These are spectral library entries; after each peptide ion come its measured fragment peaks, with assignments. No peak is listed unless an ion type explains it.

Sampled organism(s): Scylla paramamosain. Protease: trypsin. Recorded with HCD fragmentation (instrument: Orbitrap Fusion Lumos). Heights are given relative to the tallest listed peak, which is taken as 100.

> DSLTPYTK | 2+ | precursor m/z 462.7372
129.102	58	y1-H2O+
130.086	13	y1-NH3+
136.076	100	immonium Y
147.113	19	y1+
175.071	45	a2+
185.056	9	b2-H2O+
203.066	19	b2+
230.150	15	y2-H2O+
248.160	56	y2+
254.642	6	y4++
298.140	14	b3-H2O+
344.160	16	int. TPY-H2O
362.171	29	int. TPY
411.224	23	y3+
490.265	11	y4-H2O+
508.276	69	y4+
591.313	11	y5-H2O+
609.324	24	y5+
ID confidence: near certain

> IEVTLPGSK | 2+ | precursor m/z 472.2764
129.102	46	y1-H2O+
147.113	9	y1+
215.139	35	a2+
234.145	9	y2+
243.134	23	b2+
291.166	9	y3+
370.209	10	y4-H2O+
388.219	100	y4+
501.303	8	y5+
602.351	9	y6+
701.419	13	y7+
830.461	6	y8+
ID confidence: near certain

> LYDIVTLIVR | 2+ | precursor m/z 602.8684
136.076	100	immonium Y
175.119	7	y1+
249.160	15	a2+
257.160	3	y2-NH3+
274.187	2	y2+
277.155	4	b2+
392.181	10	b3+
427.291	2	int. IVTL
500.355	3	y4+
700.471	16	y6+
813.555	9	y7+
928.582	26	y8+
1091.646	6	y9+
ID confidence: near certain

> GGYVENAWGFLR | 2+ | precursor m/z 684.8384
120.081	33	immonium F
136.076	100	immonium Y
158.092	5	y1-NH3+
159.092	13	immonium W
175.119	23	y1+
201.123	14	int. VE-CO
229.118	8	int. VE
244.093	4	int. EN
244.108	4	int. WG
271.176	6	y2-NH3+
278.114	18	b3+
288.203	5	y2+
391.177	4	int. WGF
475.267	4	y4-NH3+
492.293	19	y4+
661.349	4	y5-NH3+
678.372	24	y5+
749.408	17	y6+
846.424	5	y7-NH3+
863.451	33	y7+
974.484	7	y8-H2O+
975.466	5	y8-NH3+
992.494	49	y8+
1091.563	15	y9+
ID confidence: near certain